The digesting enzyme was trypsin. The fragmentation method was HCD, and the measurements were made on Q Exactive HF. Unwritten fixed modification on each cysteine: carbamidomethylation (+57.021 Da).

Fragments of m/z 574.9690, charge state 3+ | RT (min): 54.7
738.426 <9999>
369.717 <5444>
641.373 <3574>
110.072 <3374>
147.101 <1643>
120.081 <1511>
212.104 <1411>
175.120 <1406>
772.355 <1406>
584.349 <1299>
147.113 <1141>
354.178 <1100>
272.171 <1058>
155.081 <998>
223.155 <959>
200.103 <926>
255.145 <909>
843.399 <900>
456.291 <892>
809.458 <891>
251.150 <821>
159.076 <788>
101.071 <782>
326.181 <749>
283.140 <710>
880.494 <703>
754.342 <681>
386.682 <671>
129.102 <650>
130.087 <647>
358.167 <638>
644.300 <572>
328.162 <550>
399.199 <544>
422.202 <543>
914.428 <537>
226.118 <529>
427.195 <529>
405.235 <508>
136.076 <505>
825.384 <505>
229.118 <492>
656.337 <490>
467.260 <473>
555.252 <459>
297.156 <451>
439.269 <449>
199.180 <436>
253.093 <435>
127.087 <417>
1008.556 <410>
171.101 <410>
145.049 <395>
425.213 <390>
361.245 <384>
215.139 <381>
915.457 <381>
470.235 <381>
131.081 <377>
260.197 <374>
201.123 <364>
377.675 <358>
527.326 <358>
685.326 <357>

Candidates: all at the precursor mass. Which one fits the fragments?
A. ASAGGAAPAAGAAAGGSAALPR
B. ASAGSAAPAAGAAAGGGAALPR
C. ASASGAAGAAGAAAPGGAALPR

C

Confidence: near certain
Peak identities:
127.09: internal-PG-CO
131.08: a2
155.08: internal-PG
159.08: b2
175.12: y1
200.10: internal-GAA
212.10: b3-H2O
226.12: internal-APG
255.15: y2-NH3
272.17: y2
283.14: internal-APGG
297.16: internal-AAPG
354.18: internal-PGGAA
369.72: y8++
405.24: y9++
427.20: b6-H2O
439.27: y4-NH3
456.29: y4
467.26: internal-PGGAAL
527.33: y5
555.25: b8-H2O
584.35: y6
641.37: y7
644.30: b9
738.43: y8
754.34: b11-H2O
772.36: b11
809.46: y9
825.38: b12-H2O
843.40: b12
880.49: y10
914.43: b13
1008.56: y12